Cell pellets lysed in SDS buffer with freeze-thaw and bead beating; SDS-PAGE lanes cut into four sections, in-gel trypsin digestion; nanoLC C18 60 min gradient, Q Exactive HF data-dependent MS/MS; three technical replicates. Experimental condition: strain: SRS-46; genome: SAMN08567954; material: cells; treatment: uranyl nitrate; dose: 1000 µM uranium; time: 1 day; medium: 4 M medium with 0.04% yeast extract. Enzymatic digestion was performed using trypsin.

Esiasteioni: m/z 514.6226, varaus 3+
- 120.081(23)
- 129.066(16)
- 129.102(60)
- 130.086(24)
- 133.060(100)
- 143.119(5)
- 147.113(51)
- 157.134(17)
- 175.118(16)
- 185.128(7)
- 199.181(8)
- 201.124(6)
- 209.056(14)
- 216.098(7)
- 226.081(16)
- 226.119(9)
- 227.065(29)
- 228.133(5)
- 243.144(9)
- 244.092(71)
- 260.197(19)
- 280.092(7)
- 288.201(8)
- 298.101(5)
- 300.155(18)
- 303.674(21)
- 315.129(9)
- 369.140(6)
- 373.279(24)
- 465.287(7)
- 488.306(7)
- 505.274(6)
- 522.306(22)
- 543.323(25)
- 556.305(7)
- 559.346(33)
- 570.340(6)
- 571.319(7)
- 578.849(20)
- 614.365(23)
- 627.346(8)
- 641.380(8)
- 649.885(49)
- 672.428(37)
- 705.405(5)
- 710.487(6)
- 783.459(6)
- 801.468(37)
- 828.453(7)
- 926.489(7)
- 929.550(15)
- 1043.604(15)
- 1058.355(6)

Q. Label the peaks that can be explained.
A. 147.113 y1 +K; 260.197 y2 +L; 373.279 y3 +L; 488.306 y4 +D; 559.346 y5 +A; 672.428 y6 +L; 801.468 y7 +E; 465.287 y8++ +K; 1043.604 y9 +N; 522.306 y9++; 578.849 y10++ +L; 614.365 y11++ +A; 649.885 y12++ +A; 244.092 b2 +DQ; 315.129 b3 +A; 129.102 y1-H2O; 130.086 y1-NH3; 783.459 y7-H2O; 570.340 y10-NH3++; 641.380 y12-NH3++; 705.405 y13-NH3++; 226.081 b2-H2O; 227.065 b2-NH3; 298.101 b3-NH3; 369.140 b4-NH3; 216.098 a2; 157.134 AL-CO internal; 185.128 AL internal; 228.133 LN internal; 243.144 NK internal; 300.155 LAD internal

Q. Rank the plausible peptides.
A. DQAALNKELADLLK (almost certain)

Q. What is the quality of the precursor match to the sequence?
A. The calculated m/z is 514.6226, so the error is -0.1 ppm.

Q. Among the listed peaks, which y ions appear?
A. y1, y2, y3, y4, y5, y6, y7, y8, y9, y10, y11 and y12.

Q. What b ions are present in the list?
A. b2 and b3.

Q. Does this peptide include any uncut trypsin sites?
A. It contains 1, located after K7.